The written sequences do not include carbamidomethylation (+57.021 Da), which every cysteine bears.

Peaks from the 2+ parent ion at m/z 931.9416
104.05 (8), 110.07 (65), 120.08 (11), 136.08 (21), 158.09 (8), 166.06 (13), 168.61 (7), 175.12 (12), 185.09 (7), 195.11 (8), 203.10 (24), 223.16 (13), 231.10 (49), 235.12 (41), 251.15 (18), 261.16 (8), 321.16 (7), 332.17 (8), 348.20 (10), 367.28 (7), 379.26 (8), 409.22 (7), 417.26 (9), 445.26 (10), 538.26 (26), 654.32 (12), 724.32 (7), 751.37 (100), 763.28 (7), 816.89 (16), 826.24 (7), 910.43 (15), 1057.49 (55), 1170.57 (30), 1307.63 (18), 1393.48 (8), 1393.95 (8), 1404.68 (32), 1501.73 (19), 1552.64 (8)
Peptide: TEMPPHLFAVSDEAYR
Probability correct: 99%
Cleavages seen: 10 of 15
Observed mass: 1861.869 Da
Peaks accounted for:
ion	m/z
y13 2+	751.37
imm. H	110.07
y9	1057.49
b2	231.10
internal PH	235.12
y12	1404.68
y10	1170.57
y4	538.26
a2	203.10
imm. Y	136.08
y13	1501.73
internal HL	251.15
y11	1307.63
y14 2+	816.89
y8	910.43
internal HL-CO	223.16
y11 2+	654.32
y1	175.12
imm. F	120.08
internal PHL	348.20
internal PPHL	445.26
internal PP	195.11
y1-NH3	158.09
internal LF	261.16
internal PPH	332.17
imm. M	104.05
y2-NH3	321.16
y3	409.22

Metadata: The specimen is from Brugia malayi. Proteolysis was carried out with trypsin. Acquired on Q Exactive.